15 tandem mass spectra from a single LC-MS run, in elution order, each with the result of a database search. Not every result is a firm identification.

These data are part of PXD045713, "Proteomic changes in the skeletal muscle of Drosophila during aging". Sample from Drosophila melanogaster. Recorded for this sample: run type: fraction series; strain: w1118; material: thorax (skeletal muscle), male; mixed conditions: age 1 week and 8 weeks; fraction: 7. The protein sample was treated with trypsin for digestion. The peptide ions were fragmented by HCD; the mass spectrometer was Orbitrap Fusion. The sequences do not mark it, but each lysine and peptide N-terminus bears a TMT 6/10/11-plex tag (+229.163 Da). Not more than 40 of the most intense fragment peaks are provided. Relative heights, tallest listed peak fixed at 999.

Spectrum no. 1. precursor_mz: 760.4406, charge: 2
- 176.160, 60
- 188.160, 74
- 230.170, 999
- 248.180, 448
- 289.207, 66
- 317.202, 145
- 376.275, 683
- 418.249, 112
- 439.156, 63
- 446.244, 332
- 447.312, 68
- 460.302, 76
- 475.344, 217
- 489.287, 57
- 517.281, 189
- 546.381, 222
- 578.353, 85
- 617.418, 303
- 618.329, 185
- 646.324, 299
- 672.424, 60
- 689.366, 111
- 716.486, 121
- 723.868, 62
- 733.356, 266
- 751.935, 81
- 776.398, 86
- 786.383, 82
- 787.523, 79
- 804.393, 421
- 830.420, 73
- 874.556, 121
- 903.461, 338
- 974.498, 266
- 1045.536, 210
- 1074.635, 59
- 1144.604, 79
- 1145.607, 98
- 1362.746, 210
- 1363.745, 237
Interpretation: TENETVQLK
Confidence: about even
Not ruled out: TENEVTQLK (less likely)
The order of two neighbouring residues is in doubt.
What each peak is (best match): 376.275 = y1 +K; 617.418 = y3 +QL; 716.486 = y4 +V; 804.393 = b5; 903.461 = b6 +V; 1144.604 = b8 +QL; 786.383 = b5-H2O; 776.398 = a5; 230.170 = cleaved tag; 1145.607 = b8 iso1

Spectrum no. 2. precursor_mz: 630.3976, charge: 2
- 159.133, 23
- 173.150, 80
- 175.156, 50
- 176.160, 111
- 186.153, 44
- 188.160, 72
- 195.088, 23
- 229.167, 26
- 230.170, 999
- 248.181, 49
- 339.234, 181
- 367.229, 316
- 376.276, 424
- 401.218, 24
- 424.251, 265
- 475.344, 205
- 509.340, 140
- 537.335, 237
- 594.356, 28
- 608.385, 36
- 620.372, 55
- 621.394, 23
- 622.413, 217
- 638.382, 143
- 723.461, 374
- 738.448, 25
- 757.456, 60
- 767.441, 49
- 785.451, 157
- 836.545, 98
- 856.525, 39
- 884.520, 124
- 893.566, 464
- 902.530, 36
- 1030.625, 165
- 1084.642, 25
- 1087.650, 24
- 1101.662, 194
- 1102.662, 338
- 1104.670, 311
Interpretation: HGITFVK
Confidence: almost certain
What each peak is: 376.276 = y1 +K; 475.344 = y2 +V; 622.413 = y3 +F; 723.461 = y4 +T; 836.545 = y5 +I; 893.566 = y6 +G; 367.229 = b1 +H; 424.251 = b2 +G; 537.335 = b3 +I; 638.382 = b4 +T; 785.451 = b5 +F; 884.520 = b6 +V; 620.372 = b4-H2O; 767.441 = b5-H2O; 339.234 = a1; 509.340 = a3; 757.456 = a5; 856.525 = a6; 621.394 = precursor-H2O++; 230.170 = cleaved tag

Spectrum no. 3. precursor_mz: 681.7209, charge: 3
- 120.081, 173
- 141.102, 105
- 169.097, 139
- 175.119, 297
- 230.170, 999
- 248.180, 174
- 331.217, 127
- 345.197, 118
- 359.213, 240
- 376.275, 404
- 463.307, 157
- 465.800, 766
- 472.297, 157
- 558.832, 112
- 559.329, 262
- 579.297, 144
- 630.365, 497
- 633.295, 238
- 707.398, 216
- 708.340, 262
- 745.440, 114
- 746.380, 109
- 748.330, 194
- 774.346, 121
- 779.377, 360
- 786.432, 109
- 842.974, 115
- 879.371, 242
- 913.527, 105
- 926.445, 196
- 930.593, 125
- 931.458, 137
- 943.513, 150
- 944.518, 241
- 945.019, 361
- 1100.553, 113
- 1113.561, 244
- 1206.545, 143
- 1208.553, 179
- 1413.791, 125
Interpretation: ELSAPAEADLGEVKR
Confidence: almost certain
What each peak is: 175.119 = y1 +R; 930.593 = y6; 465.800 = y6++; 558.832 = y8++ +AD; 1413.791 = y11 +PAE; 707.398 = y11++; 786.432 = y13++ +SA; 842.974 = y14++ +L; 359.213 = b1 +E; 472.297 = b2 +L; 559.329 = b3 +S; 630.365 = b4 +A; 1113.561 = b9; 331.217 = a1; 230.170 = cleaved tag

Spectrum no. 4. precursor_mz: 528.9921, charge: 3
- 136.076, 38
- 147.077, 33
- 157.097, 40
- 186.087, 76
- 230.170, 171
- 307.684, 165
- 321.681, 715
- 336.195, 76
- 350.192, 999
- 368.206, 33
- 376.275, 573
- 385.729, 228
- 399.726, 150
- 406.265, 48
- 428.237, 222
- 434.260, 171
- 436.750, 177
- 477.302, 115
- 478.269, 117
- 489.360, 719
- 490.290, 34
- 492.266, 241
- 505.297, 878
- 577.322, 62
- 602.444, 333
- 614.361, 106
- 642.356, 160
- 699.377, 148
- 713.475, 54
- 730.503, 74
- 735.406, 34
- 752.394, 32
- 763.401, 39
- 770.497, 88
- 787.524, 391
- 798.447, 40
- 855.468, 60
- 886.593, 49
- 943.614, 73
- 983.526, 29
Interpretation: GFAHGVGQIIK
Confidence: almost certain
What each peak is: 376.275 = y1 +K; 489.360 = y2 +I; 602.444 = y3 +I; 730.503 = y4 +Q; 787.524 = y5 +G; 886.593 = y6 +V; 943.614 = y7 +G; 434.260 = b2 +GF; 505.297 = b3 +A; 642.356 = b4 +H; 321.681 = b4++; 699.377 = b5 +G; 350.192 = b5++; 798.447 = b6 +V; 399.726 = b6++; 855.468 = b7 +G; 428.237 = b7++; 983.526 = b8 +Q; 492.266 = b8++; 713.475 = y4-NH3; 770.497 = y5-NH3; 406.265 = a2; 477.302 = a3; 614.361 = a4; 157.097 = int(GV); 186.087 = int(GQ); 230.170 = cleaved tag

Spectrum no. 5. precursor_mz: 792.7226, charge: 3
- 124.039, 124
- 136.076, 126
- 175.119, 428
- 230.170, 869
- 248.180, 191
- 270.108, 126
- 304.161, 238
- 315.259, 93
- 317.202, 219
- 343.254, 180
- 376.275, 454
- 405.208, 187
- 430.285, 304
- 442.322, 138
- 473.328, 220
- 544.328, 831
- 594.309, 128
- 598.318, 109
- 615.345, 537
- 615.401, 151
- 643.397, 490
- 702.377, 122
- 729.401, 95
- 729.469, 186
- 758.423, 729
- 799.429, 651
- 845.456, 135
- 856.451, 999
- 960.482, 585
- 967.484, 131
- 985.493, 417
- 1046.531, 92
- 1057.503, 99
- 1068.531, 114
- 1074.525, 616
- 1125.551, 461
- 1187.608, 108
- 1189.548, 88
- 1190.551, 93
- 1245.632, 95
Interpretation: SINVDSDNLGM[Oxidation]EGPSPLTER
Confidence: almost certain
What each peak is: 175.119 = y1 +R; 304.161 = y2 +E; 405.208 = y3 +T; 615.345 = y5 +PL; 702.377 = y6 +S; 799.429 = y7 +P; 856.451 = y8 +G; 985.493 = y9 +E; 1189.548 = y11 +GM[Oxidation]; 317.202 = b1 +S; 430.285 = b2 +I; 544.328 = b3 +N; 643.397 = b4 +V; 758.423 = b5 +D; 845.456 = b6 +S; 960.482 = b7 +D; 1074.525 = b8 +N; 1187.608 = b9 +L; 598.318 = y5-NH3; 967.484 = y9-H2O; 1068.531 = y10-CH4SO; 1125.551 = y11-CH4SO; 1057.503 = b8-NH3; 615.401 = a4; 1046.531 = a8; 230.170 = cleaved tag; 1190.551 = y11 iso1

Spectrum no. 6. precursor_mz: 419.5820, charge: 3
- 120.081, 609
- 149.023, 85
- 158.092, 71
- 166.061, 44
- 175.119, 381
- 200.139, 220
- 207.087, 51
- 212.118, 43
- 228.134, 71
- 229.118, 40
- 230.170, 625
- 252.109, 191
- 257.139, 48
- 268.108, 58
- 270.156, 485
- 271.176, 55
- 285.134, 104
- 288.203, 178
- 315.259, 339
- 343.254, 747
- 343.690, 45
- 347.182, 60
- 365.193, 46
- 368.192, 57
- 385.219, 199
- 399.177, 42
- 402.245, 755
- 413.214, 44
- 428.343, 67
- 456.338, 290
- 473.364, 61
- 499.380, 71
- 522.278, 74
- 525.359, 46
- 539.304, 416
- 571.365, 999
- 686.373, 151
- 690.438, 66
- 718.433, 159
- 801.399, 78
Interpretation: LLDFHNIR
Confidence: almost certain
What each peak is: 175.119 = y1 +R; 288.203 = y2 +I; 402.245 = y3 +N; 539.304 = y4 +H; 270.156 = y4++; 686.373 = y5 +F; 343.690 = y5++; 801.399 = y6 +D; 343.254 = b1 +L; 456.338 = b2 +L; 571.365 = b3 +D; 718.433 = b4 +F; 158.092 = y1-NH3; 271.176 = y2-NH3; 385.219 = y3-NH3; 522.278 = y4-NH3; 315.259 = a1; 428.343 = a2; 690.438 = a4; 200.139 = int(NI-CO); 228.134 = int(NI); 229.118 = int(LD); 252.109 = int(HN); 257.139 = int(FH-CO); 285.134 = int(FH); 365.193 = int(HNI); 399.177 = int(FHN); 120.081 = imm F; 230.170 = cleaved tag

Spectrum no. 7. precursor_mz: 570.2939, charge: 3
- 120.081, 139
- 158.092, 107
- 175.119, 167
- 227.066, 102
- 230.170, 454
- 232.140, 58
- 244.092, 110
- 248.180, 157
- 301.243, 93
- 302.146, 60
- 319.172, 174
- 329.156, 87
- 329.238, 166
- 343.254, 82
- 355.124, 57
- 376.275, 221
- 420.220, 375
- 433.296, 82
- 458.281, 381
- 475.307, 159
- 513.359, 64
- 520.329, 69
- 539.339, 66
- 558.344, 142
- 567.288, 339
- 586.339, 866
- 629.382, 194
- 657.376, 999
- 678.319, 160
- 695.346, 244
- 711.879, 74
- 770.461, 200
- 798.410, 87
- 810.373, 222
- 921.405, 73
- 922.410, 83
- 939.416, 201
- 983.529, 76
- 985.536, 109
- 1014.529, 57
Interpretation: VEQALEDQFTSGR
Confidence: almost certain
What each peak is: 175.119 = y1 +R; 232.140 = y2 +G; 319.172 = y3 +S; 420.220 = y4 +T; 567.288 = y5 +F; 695.346 = y6 +Q; 810.373 = y7 +D; 939.416 = y8 +E; 329.238 = b1 +V; 458.281 = b2 +E; 586.339 = b3 +Q; 657.376 = b4 +A; 770.461 = b5 +L; 1014.529 = b7 +ED; 158.092 = y1-NH3; 302.146 = y3-NH3; 678.319 = y6-NH3; 921.405 = y8-H2O; 301.243 = a1; 558.344 = a3; 629.382 = a4; 244.092 = int(DQ); 120.081 = imm F; 230.170 = cleaved tag; 922.410 = y8-H2O iso1

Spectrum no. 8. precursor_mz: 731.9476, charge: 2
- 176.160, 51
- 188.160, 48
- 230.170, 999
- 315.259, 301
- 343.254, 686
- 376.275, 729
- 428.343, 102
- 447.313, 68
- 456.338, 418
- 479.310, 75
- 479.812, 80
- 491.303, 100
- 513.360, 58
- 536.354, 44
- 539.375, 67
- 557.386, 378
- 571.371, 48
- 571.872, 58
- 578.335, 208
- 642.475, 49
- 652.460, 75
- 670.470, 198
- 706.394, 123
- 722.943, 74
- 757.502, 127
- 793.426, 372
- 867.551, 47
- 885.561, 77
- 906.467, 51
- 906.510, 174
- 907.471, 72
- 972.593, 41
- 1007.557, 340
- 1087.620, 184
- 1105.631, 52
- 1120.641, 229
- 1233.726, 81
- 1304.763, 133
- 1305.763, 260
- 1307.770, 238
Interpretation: LITLSQSDK
Confidence: almost certain
What each peak is: 376.275 = y1 +K; 491.303 = y2 +D; 578.335 = y3 +S; 706.394 = y4 +Q; 793.426 = y5 +S; 906.510 = y6 +L; 1007.557 = y7 +T; 1120.641 = y8 +I; 343.254 = b1 +L; 456.338 = b2 +I; 557.386 = b3 +T; 670.470 = b4 +L; 757.502 = b5 +S; 885.561 = b6 +Q; 972.593 = b7 +S; 1087.620 = b8 +D; 539.375 = b3-H2O; 652.460 = b4-H2O; 867.551 = b6-H2O; 315.259 = a1; 428.343 = a2; 642.475 = a4; 722.943 = precursor-H2O++; 230.170 = cleaved tag

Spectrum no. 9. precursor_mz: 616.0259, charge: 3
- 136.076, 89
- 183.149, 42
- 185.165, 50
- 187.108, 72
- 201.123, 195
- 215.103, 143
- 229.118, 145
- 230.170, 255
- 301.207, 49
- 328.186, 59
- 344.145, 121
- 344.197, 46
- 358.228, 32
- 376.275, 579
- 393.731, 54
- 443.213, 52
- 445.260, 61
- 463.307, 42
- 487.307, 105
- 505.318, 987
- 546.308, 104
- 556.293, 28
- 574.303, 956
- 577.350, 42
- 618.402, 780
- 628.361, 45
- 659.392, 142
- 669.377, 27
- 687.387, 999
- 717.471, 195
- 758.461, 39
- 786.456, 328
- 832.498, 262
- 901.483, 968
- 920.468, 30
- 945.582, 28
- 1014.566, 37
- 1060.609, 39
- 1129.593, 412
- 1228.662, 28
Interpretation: AGSEIVDIDVIEK
Confidence: almost certain
What each peak is: 376.275 = y1 +K; 505.318 = y2 +E; 618.402 = y3 +I; 717.471 = y4 +V; 832.498 = y5 +D; 945.582 = y6 +I; 1060.609 = y7 +D; 301.207 = b1 +A; 358.228 = b2 +G; 445.260 = b3 +S; 574.303 = b4 +E; 687.387 = b5 +I; 786.456 = b6 +V; 901.483 = b7 +D; 1014.566 = b8 +I; 1129.593 = b9 +D; 1228.662 = b10 +V; 487.307 = y2-H2O; 556.293 = b4-H2O; 669.377 = b5-H2O; 546.308 = a4; 659.392 = a5; 758.461 = a6; 187.108 = int(VD-CO); 201.123 = int(DI-CO); 215.103 = int(VD); 229.118 = int(DI); 328.186 = int(IVD); 344.145 = int(DID); 443.213 = int(VDID); 230.170 = cleaved tag

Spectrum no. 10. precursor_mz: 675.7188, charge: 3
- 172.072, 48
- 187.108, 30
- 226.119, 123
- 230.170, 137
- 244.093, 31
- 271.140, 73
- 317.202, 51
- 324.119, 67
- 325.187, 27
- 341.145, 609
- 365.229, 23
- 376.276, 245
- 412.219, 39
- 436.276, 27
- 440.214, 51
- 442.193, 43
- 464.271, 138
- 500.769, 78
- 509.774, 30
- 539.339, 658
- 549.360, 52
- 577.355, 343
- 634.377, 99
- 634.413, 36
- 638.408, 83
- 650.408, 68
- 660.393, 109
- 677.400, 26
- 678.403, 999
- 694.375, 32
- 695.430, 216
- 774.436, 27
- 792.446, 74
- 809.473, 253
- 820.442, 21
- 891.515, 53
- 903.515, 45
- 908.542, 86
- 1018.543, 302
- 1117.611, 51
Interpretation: SFLTPQDVVNGVYK
Confidence: almost certain
What each peak is: 376.276 = y1 +K; 539.339 = y2 +Y; 638.408 = y3 +V; 695.430 = y4 +G; 809.473 = y5 +N; 908.542 = y6 +V; 317.202 = b1 +S; 464.271 = b2 +F; 577.355 = b3 +L; 678.403 = b4 +T; 903.515 = b6 +PQ; 1018.543 = b7 +D; 1117.611 = b8 +V; 792.446 = y5-NH3; 891.515 = y6-NH3; 660.393 = b4-H2O; 436.276 = a2; 549.360 = a3; 650.408 = a4; 172.072 = int(NG); 226.119 = int(PQ); 244.093 = int(QD); 271.140 = int(VNG); 341.145 = int(PQD); 440.214 = int(PQDV); 442.193 = int(TPQD); 230.170 = cleaved tag

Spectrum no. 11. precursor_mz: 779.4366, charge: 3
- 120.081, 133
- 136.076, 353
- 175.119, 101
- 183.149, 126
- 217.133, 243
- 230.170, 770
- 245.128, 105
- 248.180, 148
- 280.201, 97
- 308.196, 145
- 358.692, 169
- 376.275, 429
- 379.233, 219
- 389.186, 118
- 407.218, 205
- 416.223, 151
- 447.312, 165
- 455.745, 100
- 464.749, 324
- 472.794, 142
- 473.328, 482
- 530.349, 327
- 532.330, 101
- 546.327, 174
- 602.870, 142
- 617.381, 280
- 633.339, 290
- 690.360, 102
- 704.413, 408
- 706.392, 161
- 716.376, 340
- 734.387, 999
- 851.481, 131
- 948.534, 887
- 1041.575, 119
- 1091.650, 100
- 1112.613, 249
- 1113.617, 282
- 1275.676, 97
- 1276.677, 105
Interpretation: TTSNTPPLAYIPFSSGPK
Confidence: almost certain
What each peak is: 376.275 = y1 +K; 473.328 = y2 +P; 530.349 = y3 +G; 617.381 = y4 +S; 704.413 = y5 +S; 851.481 = y6 +F; 948.534 = y7 +P; 633.339 = b4; 734.387 = b5 +T; 1041.575 = b8 +PPL; 1112.613 = b9 +A; 1275.676 = b10 +Y; 716.376 = b5-H2O; 706.392 = a5; 217.133 = int(PF-CO); 245.128 = int(PF); 308.196 = int(PPL); 379.233 = int(PPLA); 120.081 = imm F; 136.076 = imm Y; 230.170 = cleaved tag; 1113.617 = b9 iso1; 1276.677 = b10 iso1

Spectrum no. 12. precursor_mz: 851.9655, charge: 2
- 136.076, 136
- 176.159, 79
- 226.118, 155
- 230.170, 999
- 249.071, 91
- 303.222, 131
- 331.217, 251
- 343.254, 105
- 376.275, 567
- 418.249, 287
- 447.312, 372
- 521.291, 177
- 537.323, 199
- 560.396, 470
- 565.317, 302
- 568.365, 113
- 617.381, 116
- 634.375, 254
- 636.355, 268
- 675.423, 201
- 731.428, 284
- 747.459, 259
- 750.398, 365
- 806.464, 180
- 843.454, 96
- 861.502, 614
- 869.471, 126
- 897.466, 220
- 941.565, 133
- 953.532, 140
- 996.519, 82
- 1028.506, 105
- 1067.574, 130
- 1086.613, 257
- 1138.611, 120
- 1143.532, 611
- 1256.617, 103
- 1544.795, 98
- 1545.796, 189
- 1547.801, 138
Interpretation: TSFANFMDIAK
Confidence: almost certain
What each peak is: 376.275 = y1 +K; 447.312 = y2 +A; 560.396 = y3 +I; 675.423 = y4 +D; 806.464 = y5 +M; 953.532 = y6 +F; 1067.574 = y7 +N; 1138.611 = y8 +A; 331.217 = b1 +T; 418.249 = b2 +S; 565.317 = b3 +F; 636.355 = b4 +A; 750.398 = b5 +N; 897.466 = b6 +F; 1028.506 = b7 +M; 1143.532 = b8 +D; 1256.617 = b9 +I; 303.222 = a1; 537.323 = a3; 869.471 = a6; 843.454 = precursor-NH3++; 230.170 = cleaved tag

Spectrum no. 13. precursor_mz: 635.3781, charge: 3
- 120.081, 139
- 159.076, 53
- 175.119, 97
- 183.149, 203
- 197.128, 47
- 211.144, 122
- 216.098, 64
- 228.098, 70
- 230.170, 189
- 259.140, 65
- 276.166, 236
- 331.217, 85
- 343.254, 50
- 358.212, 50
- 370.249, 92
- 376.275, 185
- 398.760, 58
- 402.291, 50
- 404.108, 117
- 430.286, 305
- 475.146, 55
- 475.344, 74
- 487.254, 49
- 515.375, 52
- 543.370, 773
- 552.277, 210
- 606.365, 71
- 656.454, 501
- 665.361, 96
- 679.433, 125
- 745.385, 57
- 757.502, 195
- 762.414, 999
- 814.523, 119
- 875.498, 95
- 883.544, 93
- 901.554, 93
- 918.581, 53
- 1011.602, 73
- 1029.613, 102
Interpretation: TVIITGSQIPIFETR
Confidence: highly likely
What each peak is: 175.119 = y1 +R; 276.166 = y2 +T; 552.277 = y4 +FE; 665.361 = y5 +I; 762.414 = y6 +P; 875.498 = y7 +I; 331.217 = b1 +T; 430.286 = b2 +V; 543.370 = b3 +I; 656.454 = b4 +I; 757.502 = b5 +T; 814.523 = b6 +G; 901.554 = b7 +S; 1029.613 = b8 +Q; 259.140 = y2-NH3; 745.385 = y6-NH3; 883.544 = b7-H2O; 1011.602 = b8-H2O; 402.291 = a2; 515.375 = a3; 159.076 = int(TG); 183.149 = int(IP-CO); 211.144 = int(IP); 216.098 = int(SQ); 358.212 = int(PIF); 487.254 = int(PIFE); 120.081 = imm F; 230.170 = cleaved tag

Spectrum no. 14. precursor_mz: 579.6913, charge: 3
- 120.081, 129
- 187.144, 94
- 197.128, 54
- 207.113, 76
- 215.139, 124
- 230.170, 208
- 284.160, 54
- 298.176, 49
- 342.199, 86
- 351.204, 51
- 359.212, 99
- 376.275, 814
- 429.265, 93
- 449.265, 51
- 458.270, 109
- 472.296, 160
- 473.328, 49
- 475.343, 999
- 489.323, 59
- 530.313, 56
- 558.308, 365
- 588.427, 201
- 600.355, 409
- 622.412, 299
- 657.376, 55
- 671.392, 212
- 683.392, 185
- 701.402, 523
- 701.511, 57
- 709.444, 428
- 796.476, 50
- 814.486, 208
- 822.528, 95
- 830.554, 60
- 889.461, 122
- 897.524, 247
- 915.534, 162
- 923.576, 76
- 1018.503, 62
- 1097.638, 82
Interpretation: ELQTLTLSFVK
Confidence: almost certain
What each peak is: 376.275 = y1 +K; 475.343 = y2 +V; 622.412 = y3 +F; 709.444 = y4 +S; 822.528 = y5 +L; 923.576 = y6 +T; 359.212 = b1 +E; 472.296 = b2 +L; 600.355 = b3 +Q; 701.402 = b4 +T; 814.486 = b5 +L; 915.534 = b6 +T; 683.392 = b4-H2O; 796.476 = b5-H2O; 897.524 = b6-H2O; 1097.638 = b8-H2O; 187.144 = int(TL-CO); 197.128 = int(TL-H2O); 215.139 = int(TL); 120.081 = imm F; 230.170 = cleaved tag

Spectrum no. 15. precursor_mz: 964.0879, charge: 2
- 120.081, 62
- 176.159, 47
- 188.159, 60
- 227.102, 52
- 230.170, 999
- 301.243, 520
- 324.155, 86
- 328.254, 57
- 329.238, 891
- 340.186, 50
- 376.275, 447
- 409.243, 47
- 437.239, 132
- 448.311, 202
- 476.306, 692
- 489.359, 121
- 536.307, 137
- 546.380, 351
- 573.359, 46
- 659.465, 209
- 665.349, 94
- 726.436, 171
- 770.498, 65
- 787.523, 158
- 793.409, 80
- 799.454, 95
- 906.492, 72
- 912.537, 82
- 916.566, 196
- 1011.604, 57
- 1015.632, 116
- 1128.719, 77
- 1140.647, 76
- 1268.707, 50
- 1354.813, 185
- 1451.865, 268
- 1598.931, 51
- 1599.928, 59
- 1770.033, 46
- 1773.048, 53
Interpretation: VFPPELVEQLGIK
Confidence: almost certain
What each peak is: 376.275 = y1 +K; 489.359 = y2 +I; 546.380 = y3 +G; 659.465 = y4 +L; 787.523 = y5 +Q; 916.566 = y6 +E; 1015.632 = y7 +V; 1128.719 = y8 +L; 1354.813 = y10 +PE; 1451.865 = y11 +P; 726.436 = y11++; 1598.931 = y12 +F; 329.238 = b1 +V; 476.306 = b2 +F; 573.359 = b3 +P; 799.454 = b5 +PE; 912.537 = b6 +L; 1011.604 = b7 +V; 1140.647 = b8 +E; 1268.707 = b9 +Q; 770.498 = y5-NH3; 301.243 = a1; 448.311 = a2; 227.102 = int(PE); 324.155 = int(PPE); 340.186 = int(PEL); 437.239 = int(PPEL); 536.307 = int(PPELV); 665.349 = int(PPELVE); 120.081 = imm F; 230.170 = cleaved tag; 1599.928 = y12 iso1